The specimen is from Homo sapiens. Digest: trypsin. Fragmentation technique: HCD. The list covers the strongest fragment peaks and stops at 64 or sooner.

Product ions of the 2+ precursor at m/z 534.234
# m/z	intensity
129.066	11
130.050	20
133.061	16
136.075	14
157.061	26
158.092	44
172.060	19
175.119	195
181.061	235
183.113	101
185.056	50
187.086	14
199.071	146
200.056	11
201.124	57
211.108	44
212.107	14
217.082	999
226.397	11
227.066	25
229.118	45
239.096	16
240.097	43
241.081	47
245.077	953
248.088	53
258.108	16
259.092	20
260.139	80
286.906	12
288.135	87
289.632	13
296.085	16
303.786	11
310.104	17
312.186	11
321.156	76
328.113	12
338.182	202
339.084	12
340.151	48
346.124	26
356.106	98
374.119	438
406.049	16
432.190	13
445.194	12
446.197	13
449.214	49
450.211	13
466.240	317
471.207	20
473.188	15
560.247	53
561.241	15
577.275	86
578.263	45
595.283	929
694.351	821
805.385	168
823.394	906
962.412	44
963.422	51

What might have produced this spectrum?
{"DEEVQ(deam)QYR": "very strong"}

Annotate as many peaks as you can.
m/z 217.08: a2
m/z 245.08: b2
m/z 595.28: y4
m/z 823.39: y6
m/z 694.35: y5
m/z 374.12: b3
m/z 466.24: y3
m/z 338.18: y2
m/z 175.12: y1
m/z 805.39: y6-H2O
m/z 356.11: b3-H2O
m/z 577.28: y4-H2O
m/z 321.16: y2-NH3
m/z 201.12: internal EV-CO
m/z 449.21: y3-NH3
m/z 241.08: internal EE-H2O
m/z 229.12: internal EV
m/z 211.11: internal EV-H2O
m/z 158.09: y1-NH3
m/z 346.12: a3
m/z 227.07: b2-H2O
m/z 259.09: internal EE
m/z 258.11: internal Q(deam)Q
m/z 473.19: b4
m/z 136.08: Imm-Y
m/z 289.63: y4-NH3^2
m/z 445.19: a4

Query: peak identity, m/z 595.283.
m/z 595.283 represents y4, namely the last 4 residues (QQYR), charge 1+.

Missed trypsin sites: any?
Missed cleavages: none.

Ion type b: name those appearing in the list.
b2, b3 and b4.

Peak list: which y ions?
y1, y2, y3, y4, y5 and y6.